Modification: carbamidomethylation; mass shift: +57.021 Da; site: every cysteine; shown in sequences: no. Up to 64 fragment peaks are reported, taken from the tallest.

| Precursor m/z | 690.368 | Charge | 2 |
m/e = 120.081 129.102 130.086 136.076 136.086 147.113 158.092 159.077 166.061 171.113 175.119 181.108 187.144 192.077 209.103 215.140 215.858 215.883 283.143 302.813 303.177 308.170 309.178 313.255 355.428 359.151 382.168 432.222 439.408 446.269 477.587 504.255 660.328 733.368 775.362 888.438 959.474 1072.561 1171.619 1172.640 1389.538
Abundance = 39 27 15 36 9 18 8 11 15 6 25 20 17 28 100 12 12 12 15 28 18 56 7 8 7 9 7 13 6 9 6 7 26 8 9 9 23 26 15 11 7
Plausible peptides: {"AHVLAIDIDEQR": "near certain"}
PTMs: none | Molecular formula: C59H98N18O20 | Calculated mass: 1378.7205 Da | Bonds covered: 9 of 11 | Protein: Ribosomal RNA small subunit methyltransferase B (rsmB, B4F1L5) | Residues: 271-282 | Taxon: Proteus mirabilis | Neutral mass: 1378.721 Da
Peak labels: 158.092 y1-NH3 | 175.119 y1 | 181.108 a2 | 209.103 b2 | 303.177 y2 | 308.170 b3 | 432.222 y3 | 660.328 y5 | 775.362 y6 | 888.438 y7 | 959.474 y8 | 1072.561 y9 | 1171.619 y10

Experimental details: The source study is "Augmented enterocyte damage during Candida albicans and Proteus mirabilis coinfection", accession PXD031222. Organisms in this study: Candida albicans and Proteus mirabilis HI4320. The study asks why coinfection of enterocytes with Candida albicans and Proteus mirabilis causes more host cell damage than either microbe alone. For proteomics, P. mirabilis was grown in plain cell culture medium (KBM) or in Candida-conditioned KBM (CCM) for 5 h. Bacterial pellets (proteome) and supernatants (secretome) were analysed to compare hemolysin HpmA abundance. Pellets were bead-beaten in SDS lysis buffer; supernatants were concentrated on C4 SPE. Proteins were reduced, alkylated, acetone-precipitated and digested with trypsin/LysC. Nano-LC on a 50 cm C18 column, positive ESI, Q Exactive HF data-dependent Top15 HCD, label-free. Experimental condition: strain: HI4320; medium: KBM cell culture medium; treatment: none (unconditioned medium); time: 5 h. Proteolytic enzyme: trypsin. Instrument used: Q Exactive HF.